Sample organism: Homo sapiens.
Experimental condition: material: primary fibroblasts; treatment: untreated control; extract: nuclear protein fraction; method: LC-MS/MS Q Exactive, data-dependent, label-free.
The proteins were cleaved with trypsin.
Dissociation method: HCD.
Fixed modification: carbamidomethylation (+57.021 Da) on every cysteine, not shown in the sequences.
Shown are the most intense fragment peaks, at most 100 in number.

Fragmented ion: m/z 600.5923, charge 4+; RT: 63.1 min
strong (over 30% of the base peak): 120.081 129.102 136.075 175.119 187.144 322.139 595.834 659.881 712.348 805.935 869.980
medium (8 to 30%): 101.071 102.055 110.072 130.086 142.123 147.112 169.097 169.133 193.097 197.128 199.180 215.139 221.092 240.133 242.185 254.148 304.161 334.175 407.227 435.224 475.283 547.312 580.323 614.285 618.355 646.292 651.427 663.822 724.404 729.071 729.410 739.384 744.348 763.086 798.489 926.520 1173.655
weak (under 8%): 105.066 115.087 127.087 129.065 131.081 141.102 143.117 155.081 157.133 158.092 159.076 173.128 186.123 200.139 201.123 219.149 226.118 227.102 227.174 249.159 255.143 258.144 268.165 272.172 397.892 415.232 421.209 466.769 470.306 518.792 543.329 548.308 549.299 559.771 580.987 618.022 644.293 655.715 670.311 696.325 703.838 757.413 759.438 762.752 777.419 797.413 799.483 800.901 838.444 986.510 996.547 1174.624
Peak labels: 175.119 (y1); 272.172 (y2); 186.123 (y3^2+); 470.306 (y4); 475.283 (y8^2+); 518.792 (y9^2+); 547.312 (y10^2+); 595.834 (y11^2+); 659.881 (y12^2+); 724.404 (y13^2+); 805.935 (y14^2+); 869.980 (y15^2+); 580.323 (y15^3+); 926.520 (y16^2+); 618.022 (y16^3+); 655.715 (y17^3+); 729.071 (y19^3+); 762.752 (y20^3+); 215.139 (b2); 435.224 (b4); 548.308 (b5); 158.092 (y1-NH3); 255.143 (y2-NH3); 466.769 (y8-NH3^2+); 797.413 (y14-NH3^2+); 197.128 (b2-H2O); 254.148 (b3-H2O); 187.144 (a2); 407.227 (a4); 127.087 (internal-PG-CO); 131.081 (internal-TG-CO); 155.081 (internal-PG); 159.076 (internal-TG); 193.097 (internal-GY-CO); 199.180 (internal-II-CO); 221.092 (internal-GY); 227.174 (internal-II); 240.133 (internal-EK-H2O); 242.185 (internal-IK); 258.144 (internal-EK); 322.139 (internal-TGY); 334.175 (internal-GYI); 421.209 (internal-KYE); 549.299 (internal-KYEK); 102.055 (imm(E)); 136.075 (imm(Y)); 729.410 (y19^3+ isotope); 763.086 (y20^3+ isotope)
Call: ITGYIIKYEKPGSPPREVVPR
Confidence: secure, 99%
Other candidates: none found
Modified residues: none; Formula: C111H179N29O30; Mass error: +1.2 ppm; Explained intensity: 56%; Bond coverage: 16 of 20; Protein match: Fibronectin (FN1, P02751); Protein's organism: Homo sapiens; Measured neutral mass: 2398.340 Da; Stretches of unproven order: G3-Y4, P14-E17